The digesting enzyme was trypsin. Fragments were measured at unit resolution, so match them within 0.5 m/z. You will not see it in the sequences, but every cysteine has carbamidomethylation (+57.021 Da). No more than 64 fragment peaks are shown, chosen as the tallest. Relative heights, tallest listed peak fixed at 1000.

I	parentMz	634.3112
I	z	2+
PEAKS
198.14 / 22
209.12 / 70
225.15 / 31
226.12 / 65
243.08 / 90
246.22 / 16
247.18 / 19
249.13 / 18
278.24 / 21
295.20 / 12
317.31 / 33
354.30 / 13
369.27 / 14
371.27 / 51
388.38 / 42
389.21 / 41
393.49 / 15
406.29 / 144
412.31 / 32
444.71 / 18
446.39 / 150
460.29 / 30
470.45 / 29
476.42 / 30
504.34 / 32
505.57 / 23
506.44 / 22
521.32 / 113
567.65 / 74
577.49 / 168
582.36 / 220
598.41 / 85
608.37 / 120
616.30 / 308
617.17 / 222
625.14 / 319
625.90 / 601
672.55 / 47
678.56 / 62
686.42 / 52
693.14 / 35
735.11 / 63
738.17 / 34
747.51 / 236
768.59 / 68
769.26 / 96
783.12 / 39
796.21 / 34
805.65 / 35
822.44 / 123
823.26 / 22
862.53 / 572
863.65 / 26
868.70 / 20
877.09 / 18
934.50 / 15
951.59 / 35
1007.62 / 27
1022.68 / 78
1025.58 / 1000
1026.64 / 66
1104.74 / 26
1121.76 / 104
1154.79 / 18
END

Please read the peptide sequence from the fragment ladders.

The 2+ precursor at m/z 634.3112 corresponds to a neutral mass of 1266.608 Da.

From a start of water plus a proton (19.018), the y ions read from the C-terminal end:
y2 246.22: +227.20 = a gap consistent with A + R, or K/Q + V, or L/I + N
y3 317.31: +71.09 = A
y4 446.39: +129.08 = E
y 747.51: +301.12 = a gap consistent with D + W
y 862.53: +115.02 = D
y 1025.58: +163.05 = Y
Whole peptide (MH+) minus the last y ion: 242.04 = a gap consistent with E + L/I, or K/Q + N

From the N-terminus, the b series, with one proton (1.007) as its origin:
b2 243.08: +242.07 = a gap consistent with E + L/I, or K/Q + N
b3 406.29: +163.21 = Y
b4 521.32: +115.03 = D
b5 608.37: +87.05 = S
b7 822.44: +214.07 = a gap consistent with D + V, or L/I + T
b8 951.59: +129.15 = E
b9 1022.68: +71.09 = A
b10 1121.76: +99.08 = V
Delta (MH+ - H2O - last b): 127.84 = K/Q

From these steps alone: [gap 242.07]YDS[gap 214.07]EAV(K/Q).

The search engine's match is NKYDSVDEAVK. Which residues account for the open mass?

NK weighs 242.138, for the gap of 242.07.
VD weighs 214.095, for the gap of 214.07.
Total: 1266.609 Da calculated, 1266.608 Da from the precursor.

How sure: 0.99
Explained peaks: 1025.58 is y9, 862.53 is y8, 625.14 is precursor-H2O++, 747.51 is y7, 577.49 is y10++, 446.39 is y4, 406.29 is b3, 822.44 is b7, 608.37 is b5, 521.32 is b4, 1121.76 is b10, 243.08 is b2, 1022.68 is b9, 1026.64 is y9 isotope, 226.12 is b2-NH3, 388.38 is b3-H2O, 951.59 is b8, 317.31 is y3, 504.34 is b4-NH3, 225.15 is b2-H2O, 1007.62 is y9-H2O, 863.65 is y8 isotope, 823.26 is b7 isotope, 246.22 is y2, 934.50 is b8-NH3